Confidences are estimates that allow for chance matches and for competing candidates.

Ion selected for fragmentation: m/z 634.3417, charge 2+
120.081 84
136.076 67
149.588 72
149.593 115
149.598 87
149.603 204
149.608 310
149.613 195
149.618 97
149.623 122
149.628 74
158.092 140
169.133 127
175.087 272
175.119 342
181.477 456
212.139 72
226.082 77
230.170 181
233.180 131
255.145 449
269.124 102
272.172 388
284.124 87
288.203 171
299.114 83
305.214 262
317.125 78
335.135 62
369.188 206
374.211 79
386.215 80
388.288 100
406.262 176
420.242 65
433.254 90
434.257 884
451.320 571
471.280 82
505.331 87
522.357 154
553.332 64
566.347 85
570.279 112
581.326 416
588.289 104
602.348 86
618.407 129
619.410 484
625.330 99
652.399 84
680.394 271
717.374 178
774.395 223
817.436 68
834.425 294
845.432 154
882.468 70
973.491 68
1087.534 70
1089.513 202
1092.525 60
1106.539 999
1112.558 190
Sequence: (tmtpro)-EFVW(ox)NPR [90%]
Intensity explained: 38%
Backbone bonds with an ion: 6 of 6
Neutral mass: 1266.669 Da
Residues the ladder does not order: none
Fragment assignments: 175.12: y1, 272.17: y2, 386.22: y3, 588.29: y4, 834.43: y6, 434.26: b1, 581.33: b2, 680.39: b3, 882.47: b4, 158.09: y1-NH3, 255.15: y2-NH3, 369.19: y3-NH3, 570.28: y4-H2O, 406.26: a1, 553.33: a2, 652.40: a3, 625.33: precursor-H2O^2, 120.08: imm(F), 305.21: intact tag

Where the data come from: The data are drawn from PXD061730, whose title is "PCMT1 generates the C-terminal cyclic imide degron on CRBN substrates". The study's record names Homo sapiens and Mus musculus. Sample conditions: run type: fraction series; material: hippocampus; tmt channels: wild type and Crbn knockout mice (4 each); fraction: 14. Digest: trypsin. The instrument in this experiment was Orbitrap Eclipse; ions were fragmented by HCD.